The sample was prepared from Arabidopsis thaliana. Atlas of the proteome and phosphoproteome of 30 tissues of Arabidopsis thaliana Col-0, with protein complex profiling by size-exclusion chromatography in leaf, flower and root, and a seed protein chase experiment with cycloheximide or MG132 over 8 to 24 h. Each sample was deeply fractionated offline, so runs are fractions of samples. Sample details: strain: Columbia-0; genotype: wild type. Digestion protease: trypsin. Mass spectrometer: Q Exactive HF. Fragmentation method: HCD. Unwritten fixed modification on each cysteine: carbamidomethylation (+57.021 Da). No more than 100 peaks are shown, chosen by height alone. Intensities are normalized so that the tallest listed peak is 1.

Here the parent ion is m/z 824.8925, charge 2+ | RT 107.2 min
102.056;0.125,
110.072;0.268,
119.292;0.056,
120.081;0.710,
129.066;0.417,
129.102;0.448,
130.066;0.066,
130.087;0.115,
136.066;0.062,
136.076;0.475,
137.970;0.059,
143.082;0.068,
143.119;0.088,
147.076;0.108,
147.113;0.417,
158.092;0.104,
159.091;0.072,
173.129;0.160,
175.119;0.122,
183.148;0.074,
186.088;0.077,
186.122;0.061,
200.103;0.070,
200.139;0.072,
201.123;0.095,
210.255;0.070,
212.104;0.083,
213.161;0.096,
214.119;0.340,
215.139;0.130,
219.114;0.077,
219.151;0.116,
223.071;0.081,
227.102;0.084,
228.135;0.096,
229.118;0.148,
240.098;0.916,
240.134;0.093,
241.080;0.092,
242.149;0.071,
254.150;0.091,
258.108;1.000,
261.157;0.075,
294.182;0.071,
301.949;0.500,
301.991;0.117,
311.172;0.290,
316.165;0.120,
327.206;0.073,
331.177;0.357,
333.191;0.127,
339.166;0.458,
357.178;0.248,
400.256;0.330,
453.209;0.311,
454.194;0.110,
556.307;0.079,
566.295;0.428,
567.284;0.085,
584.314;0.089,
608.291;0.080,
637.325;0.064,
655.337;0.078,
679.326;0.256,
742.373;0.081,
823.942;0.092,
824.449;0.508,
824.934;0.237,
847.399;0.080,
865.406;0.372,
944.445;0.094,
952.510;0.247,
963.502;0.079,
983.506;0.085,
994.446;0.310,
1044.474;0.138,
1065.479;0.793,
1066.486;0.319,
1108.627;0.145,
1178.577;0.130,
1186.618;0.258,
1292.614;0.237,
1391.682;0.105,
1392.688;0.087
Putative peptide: EQVNLAEWAM[+15.9949]QWK, probability 0.99
PTMs: oxidation on M10; Chemical formula: C74H109N19O22S; Theoretical neutral mass: 1647.7715 Da; Explained intensity: 52%; Bonds covered: 10 of 12; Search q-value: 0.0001; Precursor neutral mass: 1647.770 Da; Residues the ladder does not order: E1-Q2, M10-Q11
What each peak is: 102.056 -> a1, 129.102 -> y1-18, 130.087 -> y1-17, 147.113 -> y1, 159.091 -> imm(W), 186.122 -> int(VN-28), 200.139 -> int(QV-28), 214.119 -> int(VN), 228.135 -> int(QV), 240.098 -> b2-18, 241.080 -> b2-17, 258.108 -> b2, 316.165 -> y2-17, 327.206 -> int(VNL), 333.191 -> y2, 339.166 -> b3-18, 357.178 -> b3, 453.209 -> b4-18, 454.194 -> b4-17, 556.307 -> a5, 566.295 -> b5-18, 567.284 -> b5-17, 584.314 -> b5, 608.291 -> y4, 637.325 -> b6-18, 655.337 -> b6, 679.326 -> y5, 865.406 -> y6, 994.446 -> y7, 1065.479 -> y8, 1066.486 -> y8 M+1, 1178.577 -> y9, 1292.614 -> y10, 1391.682 -> y11, 1392.688 -> y11 M+1